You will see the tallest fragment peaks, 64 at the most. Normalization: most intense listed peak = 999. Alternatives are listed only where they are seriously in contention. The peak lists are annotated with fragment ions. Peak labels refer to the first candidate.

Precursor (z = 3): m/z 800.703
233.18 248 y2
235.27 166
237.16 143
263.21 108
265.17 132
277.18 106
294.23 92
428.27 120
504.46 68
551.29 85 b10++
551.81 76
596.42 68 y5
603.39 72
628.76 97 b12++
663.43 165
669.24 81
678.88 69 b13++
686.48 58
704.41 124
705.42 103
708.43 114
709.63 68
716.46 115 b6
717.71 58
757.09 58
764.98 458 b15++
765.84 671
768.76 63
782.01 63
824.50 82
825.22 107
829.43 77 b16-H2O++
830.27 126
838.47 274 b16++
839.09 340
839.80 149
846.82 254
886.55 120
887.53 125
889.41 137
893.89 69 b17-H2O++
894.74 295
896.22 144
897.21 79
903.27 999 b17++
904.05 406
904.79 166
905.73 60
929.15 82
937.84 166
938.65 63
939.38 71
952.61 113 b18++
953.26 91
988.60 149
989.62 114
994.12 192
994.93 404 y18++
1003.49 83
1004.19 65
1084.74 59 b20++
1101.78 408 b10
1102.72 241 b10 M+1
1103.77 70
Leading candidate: LPDSFRPSSNPGTGDFEVTYVD
Assignment confidence: highly likely, 90%
Formula: C106H154N26O38; Monoisotopic mass: 2399.0917 Da; Explained intensity: 37%; Order not fixed by the main ion series: L1-S4, F5-R6, P7-N10, P11-G12, G14-D15, T19-Y20, V21-D22

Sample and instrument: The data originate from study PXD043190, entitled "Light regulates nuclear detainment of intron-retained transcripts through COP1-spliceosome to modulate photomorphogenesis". The sample comes from Arabidopsis thaliana. The study asks how light and the E3 ligase COP1 control intron retention and nuclear detainment of intron-retained transcripts through the spliceosome during Arabidopsis seedling photomorphogenesis. For this proteomics part, tagged dominant cop1-6 suppressor proteins (DCS1–DCS6) were immunoprecipitated from overexpression lines, and co-purified proteins were identified to define the DCS interactomes and their links to the spliceosome. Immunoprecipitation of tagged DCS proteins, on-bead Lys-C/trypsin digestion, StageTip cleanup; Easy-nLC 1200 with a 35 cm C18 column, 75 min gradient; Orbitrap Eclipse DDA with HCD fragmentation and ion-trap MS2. The sample: genotype: DCS4 overexpression (Flag tag); treatment: immunoprecipitation bait DCS4 (Flag tag). Proteins were digested with trypsin. Fragmentation type: HCD. Expect fragment mass errors of up to 0.5 m/z.